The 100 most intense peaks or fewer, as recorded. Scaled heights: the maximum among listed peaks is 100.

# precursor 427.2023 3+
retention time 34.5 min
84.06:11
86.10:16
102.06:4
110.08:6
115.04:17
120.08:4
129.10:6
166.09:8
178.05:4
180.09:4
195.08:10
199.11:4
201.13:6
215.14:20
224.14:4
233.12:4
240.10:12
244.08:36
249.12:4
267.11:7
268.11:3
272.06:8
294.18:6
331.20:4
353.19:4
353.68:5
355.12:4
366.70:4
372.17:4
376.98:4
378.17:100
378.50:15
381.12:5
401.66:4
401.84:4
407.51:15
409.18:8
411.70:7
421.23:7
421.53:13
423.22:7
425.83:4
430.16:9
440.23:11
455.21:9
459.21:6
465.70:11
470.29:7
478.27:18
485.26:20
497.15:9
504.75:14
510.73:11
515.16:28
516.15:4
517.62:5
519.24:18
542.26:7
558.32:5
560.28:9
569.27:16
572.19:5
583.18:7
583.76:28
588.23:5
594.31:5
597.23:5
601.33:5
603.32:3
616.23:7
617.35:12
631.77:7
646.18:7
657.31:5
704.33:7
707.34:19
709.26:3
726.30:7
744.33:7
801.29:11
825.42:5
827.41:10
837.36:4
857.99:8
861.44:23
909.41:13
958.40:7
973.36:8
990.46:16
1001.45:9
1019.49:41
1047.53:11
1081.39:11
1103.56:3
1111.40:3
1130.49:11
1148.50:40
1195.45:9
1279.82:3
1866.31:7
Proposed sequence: LEQSDFHEKF, 90%
Chemical formula: C58H82N14O19 | Precursor mass error: -2.3 ppm | Share of listed intensity explained: 22% | Bonds covered: 9 of 9 | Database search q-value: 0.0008 | From protein: Gamma-tubulin complex component 5 (TUBGCP5, Q96RT8) | Protein's organism: Homo sapiens | Neutral mass: 1278.585 Da | Order taken from the database: none
Explained peaks: 166.09 -> y1 | 294.18 -> y2 | 423.22 -> y3 | 560.28 -> y4 | 707.34 -> y5 | 411.70 -> y6++ | 909.41 -> y7 | 455.21 -> y7++ | 519.24 -> y8++ | 583.76 -> y9++ | 510.73 -> y8-NH3++ | 1148.50 -> y9-H2O | 215.14 -> a2 | 421.53 -> prec-NH3+++ | 86.10 -> imm L/I | 120.08 -> imm F

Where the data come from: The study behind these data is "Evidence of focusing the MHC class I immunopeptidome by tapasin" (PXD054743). Sampled organism(s): Homo sapiens. Conditions of this sample: strain: LCL 721.220; material: B-lymphoblast cell line; genotype: HLA-B*44:05 with tapasin; extract: MHC class I immunoaffinity purified peptides, acid eluted; fraction: 4. The spectra come from peptides that were not subjected to protease digestion. The instrument in this experiment was TripleTOF 5600.